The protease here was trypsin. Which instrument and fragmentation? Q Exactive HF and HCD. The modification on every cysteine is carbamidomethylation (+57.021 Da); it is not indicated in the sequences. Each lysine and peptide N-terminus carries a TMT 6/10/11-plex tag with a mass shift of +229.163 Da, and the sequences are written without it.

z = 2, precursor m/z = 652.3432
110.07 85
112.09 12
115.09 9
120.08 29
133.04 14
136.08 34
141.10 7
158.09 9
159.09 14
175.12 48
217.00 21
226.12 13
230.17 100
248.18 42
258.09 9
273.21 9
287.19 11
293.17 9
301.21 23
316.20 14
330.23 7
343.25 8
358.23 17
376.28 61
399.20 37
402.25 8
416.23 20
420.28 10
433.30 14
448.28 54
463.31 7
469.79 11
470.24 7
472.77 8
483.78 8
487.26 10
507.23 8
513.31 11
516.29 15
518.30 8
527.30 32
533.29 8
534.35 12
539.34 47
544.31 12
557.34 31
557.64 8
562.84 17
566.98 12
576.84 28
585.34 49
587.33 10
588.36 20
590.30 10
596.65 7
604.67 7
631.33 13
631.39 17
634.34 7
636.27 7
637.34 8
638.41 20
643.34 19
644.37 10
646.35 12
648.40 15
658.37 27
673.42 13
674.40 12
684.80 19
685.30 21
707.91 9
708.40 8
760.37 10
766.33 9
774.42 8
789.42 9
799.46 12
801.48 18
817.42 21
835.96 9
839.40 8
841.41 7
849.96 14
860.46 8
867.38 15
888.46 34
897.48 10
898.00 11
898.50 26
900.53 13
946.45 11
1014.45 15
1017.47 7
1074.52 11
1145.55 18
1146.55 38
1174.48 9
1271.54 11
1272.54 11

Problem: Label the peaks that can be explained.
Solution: 175.12 = y1 +R | 416.23 = y4 +PGS | 487.26 = y5 +A | 760.37 = y7 +SW | 946.45 = y8 +W | 1017.47 = y9 +A | 287.19 = b1 +G | 358.23 = b2 +A | 544.31 = b3 +W | 631.33 = b4 +S | 817.42 = b5 +W | 888.46 = b6 +A | 158.09 = y1-17 | 399.20 = y4-17 | 470.24 = y5-17 | 330.23 = a2 | 789.42 = a5 | 860.46 = a6 | 643.34 = precursor-18^2+ | 112.09 = imm R-17 | 159.09 = imm W | 230.17 = tag ion

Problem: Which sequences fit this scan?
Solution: GAWSWAPGSR (confidence 0.99)

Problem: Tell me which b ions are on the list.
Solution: b1, b2, b3, b4, b5 and b6.

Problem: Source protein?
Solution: E3 ubiquitin-protein ligase RNF181 (Rnf181, Q6AXU4), residues 33 to 42.

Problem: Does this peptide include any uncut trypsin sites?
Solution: No missed sites.

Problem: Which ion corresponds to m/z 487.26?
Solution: The peak at m/z 487.26 comes from y5, that is, the last 5 residues (APGSR), charge 1+.